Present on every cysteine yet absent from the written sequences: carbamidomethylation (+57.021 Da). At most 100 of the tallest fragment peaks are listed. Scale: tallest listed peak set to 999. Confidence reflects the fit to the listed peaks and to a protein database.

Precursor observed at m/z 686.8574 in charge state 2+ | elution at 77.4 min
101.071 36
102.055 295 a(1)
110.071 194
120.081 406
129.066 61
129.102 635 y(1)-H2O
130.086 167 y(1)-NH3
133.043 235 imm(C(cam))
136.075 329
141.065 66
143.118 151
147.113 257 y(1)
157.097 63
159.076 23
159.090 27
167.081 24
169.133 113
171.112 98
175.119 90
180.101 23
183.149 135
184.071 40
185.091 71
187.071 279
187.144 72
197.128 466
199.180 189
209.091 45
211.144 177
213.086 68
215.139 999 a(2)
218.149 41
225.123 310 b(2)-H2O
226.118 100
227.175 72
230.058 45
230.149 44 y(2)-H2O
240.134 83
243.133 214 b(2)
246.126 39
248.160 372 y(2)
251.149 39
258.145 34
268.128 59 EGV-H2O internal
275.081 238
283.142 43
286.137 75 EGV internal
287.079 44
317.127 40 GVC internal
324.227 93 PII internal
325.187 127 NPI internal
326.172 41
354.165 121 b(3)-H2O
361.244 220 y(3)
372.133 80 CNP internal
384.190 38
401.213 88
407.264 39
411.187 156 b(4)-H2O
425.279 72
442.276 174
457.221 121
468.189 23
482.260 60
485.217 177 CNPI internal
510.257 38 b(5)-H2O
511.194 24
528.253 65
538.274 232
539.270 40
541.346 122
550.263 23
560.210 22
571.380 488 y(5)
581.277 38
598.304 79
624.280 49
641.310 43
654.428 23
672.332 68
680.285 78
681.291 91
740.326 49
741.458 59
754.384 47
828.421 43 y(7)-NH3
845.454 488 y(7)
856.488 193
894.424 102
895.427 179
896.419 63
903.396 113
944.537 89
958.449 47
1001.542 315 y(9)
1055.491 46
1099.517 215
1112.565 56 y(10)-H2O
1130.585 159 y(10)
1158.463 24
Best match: ELEGVCNPIITK 0.90
Formula: C59H101N15O20S
Monoisotopic mass: 1371.7068 Da
Precursor mass error: -4.8 ppm
Share of listed intensity explained: 48%
Cleavages seen: 7 of 11
Order not fixed by the main ion series: E1-L2, G4-V5, C6-N7, P8-I9

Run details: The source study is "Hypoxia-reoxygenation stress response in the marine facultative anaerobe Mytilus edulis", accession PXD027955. This sample is of Mytilus edulis origin. Sample details: material: digestive gland mitochondria; extract: phosphoprotein enrichment; treatment: hypoxia-reoxygenation (10 min anoxia, 15 min reoxygenation). The protease used was trypsin. Acquired on Q Exactive.